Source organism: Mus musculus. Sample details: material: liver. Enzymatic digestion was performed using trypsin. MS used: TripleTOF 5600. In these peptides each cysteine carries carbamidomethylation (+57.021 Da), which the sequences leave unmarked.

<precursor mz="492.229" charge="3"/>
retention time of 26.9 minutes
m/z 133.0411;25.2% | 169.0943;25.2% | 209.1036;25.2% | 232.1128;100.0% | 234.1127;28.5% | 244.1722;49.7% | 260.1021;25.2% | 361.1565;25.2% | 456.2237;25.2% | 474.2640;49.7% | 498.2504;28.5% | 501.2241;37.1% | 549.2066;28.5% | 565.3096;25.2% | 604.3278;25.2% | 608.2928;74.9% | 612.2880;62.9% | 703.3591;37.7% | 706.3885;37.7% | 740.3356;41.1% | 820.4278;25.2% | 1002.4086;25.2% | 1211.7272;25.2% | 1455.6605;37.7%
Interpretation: CVTLCTQGGHWR
Reliability: fairly high
Molecular formula: C61H95N21O18S2 | Monoisotopic mass: 1473.6605 Da | Share of listed intensity explained: 45% | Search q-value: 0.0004
Assignments: 133.0411 = a(1), 232.1128 = a(2), 260.1021 = b(2), 361.1565 = b(3), 456.2237 = b(4)-H2O, 498.2504 = y(3), 501.2241 = y(8)++, 608.2928 = y(10)++, 612.2880 = y(5)